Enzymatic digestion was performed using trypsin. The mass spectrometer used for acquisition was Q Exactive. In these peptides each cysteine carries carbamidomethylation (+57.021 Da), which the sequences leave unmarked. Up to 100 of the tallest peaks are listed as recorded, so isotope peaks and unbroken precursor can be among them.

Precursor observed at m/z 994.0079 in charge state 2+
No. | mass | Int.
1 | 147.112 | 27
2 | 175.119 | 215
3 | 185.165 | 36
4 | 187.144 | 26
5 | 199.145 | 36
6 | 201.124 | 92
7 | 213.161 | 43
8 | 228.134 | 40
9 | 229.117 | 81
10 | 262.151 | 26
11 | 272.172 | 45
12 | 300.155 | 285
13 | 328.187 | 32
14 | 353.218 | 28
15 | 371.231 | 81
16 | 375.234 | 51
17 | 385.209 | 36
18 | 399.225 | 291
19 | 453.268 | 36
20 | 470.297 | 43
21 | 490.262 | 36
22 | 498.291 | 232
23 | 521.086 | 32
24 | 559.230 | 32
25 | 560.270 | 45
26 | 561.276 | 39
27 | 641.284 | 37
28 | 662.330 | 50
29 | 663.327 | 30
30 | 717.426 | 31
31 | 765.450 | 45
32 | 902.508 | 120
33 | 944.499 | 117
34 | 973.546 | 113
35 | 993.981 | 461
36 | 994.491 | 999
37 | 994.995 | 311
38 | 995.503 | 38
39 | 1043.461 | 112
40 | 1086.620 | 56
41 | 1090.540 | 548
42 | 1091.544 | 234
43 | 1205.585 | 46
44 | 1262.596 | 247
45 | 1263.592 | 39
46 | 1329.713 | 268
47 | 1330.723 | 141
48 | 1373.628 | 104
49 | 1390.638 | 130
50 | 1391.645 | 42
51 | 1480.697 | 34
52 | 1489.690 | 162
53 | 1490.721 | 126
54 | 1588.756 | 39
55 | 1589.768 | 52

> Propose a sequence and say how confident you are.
{"ADLVVVQGDPSTSIDDLSR": "90%"}

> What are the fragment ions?
y1 at 175.119, y2 at 262.151, y3 at 375.234, y4 at 490.262, y10 at 1090.540, y11 at 1205.585, y12 at 1262.596, y13 at 1390.638, y14 at 1489.690, y15 at 1588.756, b3 at 300.155, b4 at 399.225, b5 at 498.291, y13-NH3 at 1373.628, b15-NH3 at 1480.697, a4 at 371.231, a5 at 470.297, internal LV-CO at 185.165, internal VV at 199.145, internal SI at 201.124, internal LV at 213.161, internal VQ at 228.134, internal DL at 229.117, internal DLV at 328.187, y10 isotope at 1091.544, y12 isotope at 1263.592, y13 isotope at 1391.645, y15 isotope at 1589.768

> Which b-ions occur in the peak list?
b3, b4 and b5.

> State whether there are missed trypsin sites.
No site was missed.

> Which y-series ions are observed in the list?
y1, y2, y3, y4, y10, y11, y12, y13, y14 and y15.

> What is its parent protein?
M38 (Beta-aspartyl dipeptidase) family protein (MXAN_2373, Q1D9T0), residues 428 to 446.